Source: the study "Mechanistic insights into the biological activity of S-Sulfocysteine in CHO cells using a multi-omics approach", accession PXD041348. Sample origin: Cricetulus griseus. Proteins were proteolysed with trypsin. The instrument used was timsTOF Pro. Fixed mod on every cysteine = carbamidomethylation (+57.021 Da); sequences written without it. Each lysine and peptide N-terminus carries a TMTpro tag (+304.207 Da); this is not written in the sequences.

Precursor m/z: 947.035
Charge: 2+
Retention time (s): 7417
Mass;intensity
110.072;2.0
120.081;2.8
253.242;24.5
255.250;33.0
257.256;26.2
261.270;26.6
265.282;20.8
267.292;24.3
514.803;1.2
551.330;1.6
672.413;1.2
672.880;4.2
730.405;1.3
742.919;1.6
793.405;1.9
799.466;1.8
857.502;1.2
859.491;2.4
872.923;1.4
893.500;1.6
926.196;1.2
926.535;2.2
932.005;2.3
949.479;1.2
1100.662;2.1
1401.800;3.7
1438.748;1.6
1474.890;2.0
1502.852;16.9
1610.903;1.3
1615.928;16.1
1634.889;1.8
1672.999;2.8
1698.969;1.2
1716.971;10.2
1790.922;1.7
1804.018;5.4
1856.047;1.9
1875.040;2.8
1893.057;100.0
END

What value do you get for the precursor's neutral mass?
Computed: 1892.055 Da. Method: (m/z − 1.00728) × 2.

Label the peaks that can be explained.
120.081 Imm-F
742.919 b8-H2O++
793.405 y8
799.466 b9-H2O++
893.500 b11-H2O++
1100.662 b4
1401.800 b7
1502.852 b8
1615.928 b9
1698.969 b10-H2O
1716.971 b10
1804.018 b11
1893.057 p

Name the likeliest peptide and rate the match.
KEFSPFGTITSA, confident

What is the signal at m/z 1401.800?
m/z 1401.800 represents b7, namely the first 7 residues (KEFSPFG), charge 1+.